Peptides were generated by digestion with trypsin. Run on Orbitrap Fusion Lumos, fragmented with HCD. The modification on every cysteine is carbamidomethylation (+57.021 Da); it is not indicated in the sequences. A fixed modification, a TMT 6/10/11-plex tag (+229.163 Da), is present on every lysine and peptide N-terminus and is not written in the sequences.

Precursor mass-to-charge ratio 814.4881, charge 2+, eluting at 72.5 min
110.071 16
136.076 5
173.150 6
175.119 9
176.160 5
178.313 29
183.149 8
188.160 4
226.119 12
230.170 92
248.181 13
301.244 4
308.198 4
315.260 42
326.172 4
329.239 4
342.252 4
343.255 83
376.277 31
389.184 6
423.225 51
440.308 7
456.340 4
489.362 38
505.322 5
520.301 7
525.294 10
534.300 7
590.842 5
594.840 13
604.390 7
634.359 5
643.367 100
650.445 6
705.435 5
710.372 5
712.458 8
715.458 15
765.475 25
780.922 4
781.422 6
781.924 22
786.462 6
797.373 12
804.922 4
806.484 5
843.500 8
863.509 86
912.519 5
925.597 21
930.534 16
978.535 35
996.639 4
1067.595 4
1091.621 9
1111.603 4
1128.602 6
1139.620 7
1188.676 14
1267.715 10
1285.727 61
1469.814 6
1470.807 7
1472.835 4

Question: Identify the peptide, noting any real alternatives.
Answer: LPPIN[+0.9840]GTTDLK
Match probability: 0.99
Next best: n/a

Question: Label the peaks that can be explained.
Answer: 376.277 is y1+; 489.362 is y2+; 604.390 is y3+; 705.435 is y4+; 806.484 is y5+; 863.509 is y6+; 978.535 is y7+; 1091.621 is y8+; 1188.676 is y9+; 594.840 is y9++; 1285.727 is y10+; 643.367 is y10++; 343.255 is b1+; 440.308 is b2+; 650.445 is b4+; 765.475 is b5+; 1139.620 is b9+; 1267.715 is y10-H2O+; 634.359 is y10-H2O++; 315.260 is a1+; 308.198 is int. PPI; 326.172 is int. PIN[+0.9840]; 423.225 is int. PPIN[+0.9840]; 230.170 is tag ion

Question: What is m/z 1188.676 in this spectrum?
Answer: What appears at m/z 1188.676 is y9+, namely the last 9 residues (PINGTTDLK), charge 1+.

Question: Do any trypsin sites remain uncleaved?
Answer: None.